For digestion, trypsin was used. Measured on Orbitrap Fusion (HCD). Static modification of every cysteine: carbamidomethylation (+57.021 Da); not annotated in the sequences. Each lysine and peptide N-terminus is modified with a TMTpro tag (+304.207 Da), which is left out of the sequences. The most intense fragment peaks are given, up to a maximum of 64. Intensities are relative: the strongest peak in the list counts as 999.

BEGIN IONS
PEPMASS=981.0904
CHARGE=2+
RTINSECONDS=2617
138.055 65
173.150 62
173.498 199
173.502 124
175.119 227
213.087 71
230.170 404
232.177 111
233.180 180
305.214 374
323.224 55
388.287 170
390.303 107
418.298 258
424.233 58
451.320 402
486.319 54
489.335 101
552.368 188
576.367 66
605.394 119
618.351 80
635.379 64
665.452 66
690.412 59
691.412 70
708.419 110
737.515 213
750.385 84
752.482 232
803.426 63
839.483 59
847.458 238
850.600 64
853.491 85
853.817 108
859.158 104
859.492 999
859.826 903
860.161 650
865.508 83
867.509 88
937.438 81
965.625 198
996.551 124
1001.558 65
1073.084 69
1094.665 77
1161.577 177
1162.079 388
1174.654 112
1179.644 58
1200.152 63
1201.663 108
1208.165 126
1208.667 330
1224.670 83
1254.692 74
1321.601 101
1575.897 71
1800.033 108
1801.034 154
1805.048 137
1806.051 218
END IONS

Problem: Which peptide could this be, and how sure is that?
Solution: KLDEDSLTK [99%]

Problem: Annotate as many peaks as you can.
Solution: {"intact tag": 305.21, "y1": 451.32, "y2": 552.37, "y3": 665.45, "b1": 737.52, "y4": 752.48, "b2": 850.60, "y5": 867.51, "b3": 965.63, "y6": 996.55, "b4": 1094.67, "y8": 1224.67}

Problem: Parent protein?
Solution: non-specific serine/threonine protein kinase (Stk4, A0A8I5Y708), residues 103 to 111.

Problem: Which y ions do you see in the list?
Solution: y1, y2, y3, y4, y5, y6 and y8.